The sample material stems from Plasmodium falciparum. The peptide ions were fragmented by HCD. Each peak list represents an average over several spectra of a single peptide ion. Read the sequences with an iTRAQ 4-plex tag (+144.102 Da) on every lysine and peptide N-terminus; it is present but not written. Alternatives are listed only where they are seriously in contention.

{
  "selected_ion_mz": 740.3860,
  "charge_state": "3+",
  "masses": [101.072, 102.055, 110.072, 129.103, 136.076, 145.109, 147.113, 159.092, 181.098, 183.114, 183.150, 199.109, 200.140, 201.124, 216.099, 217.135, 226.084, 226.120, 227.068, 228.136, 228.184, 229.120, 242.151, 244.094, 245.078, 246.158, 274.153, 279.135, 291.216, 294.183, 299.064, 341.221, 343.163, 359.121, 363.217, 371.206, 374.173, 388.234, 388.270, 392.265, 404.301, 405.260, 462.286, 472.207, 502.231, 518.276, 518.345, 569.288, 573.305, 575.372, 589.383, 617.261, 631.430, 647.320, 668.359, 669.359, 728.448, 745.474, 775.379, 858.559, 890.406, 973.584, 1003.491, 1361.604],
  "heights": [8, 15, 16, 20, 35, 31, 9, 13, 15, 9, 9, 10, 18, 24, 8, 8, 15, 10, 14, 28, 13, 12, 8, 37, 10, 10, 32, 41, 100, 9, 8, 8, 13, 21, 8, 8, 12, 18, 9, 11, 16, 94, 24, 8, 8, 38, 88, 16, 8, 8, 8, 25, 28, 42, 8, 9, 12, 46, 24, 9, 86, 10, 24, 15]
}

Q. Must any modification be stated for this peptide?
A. No, none to report.

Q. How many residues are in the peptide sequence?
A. 16 residues in total.

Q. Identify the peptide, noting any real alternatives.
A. {"EPFEQDINEDINLLNK": "confident, 99%"}

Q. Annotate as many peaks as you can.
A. 291.22: y1; 405.26: y2; 518.35: y3; 890.41: b6; 745.47: y5; 647.32: b4; 518.28: b3; 244.09: int QD; 274.15: b1; 145.11: cleaved tag; 228.14: int IN; 631.43: y4; 617.26: int PFEQD; 201.12: int DI-CO; 775.38: b5; 1003.49: b7; 359.12: int NED; 388.23: y2-NH3; 200.14: int IN-CO; 102.06: immonium E; 1361.60: b10; 227.07: int ED-H2O; 343.16: int DIN; 374.17: int PFE; 728.45: y5-NH3; 229.12: int DI; 246.16: a1; 973.58: y7; 245.08: int ED; 858.56: y6; 472.21: int DINE; 216.10: int QD-CO; 371.21: b2; 502.23: int PFEQ; 101.07: immonium Q; 341.22: int INL

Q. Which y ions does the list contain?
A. y1, y2, y3, y4, y5, y6 and y7.

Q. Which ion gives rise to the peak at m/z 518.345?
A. The peak at m/z 518.345 comes from y3, that is, the last 3 residues (LNK), charge 1+.

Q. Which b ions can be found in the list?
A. b1, b2, b3, b4, b5, b6, b7 and b10.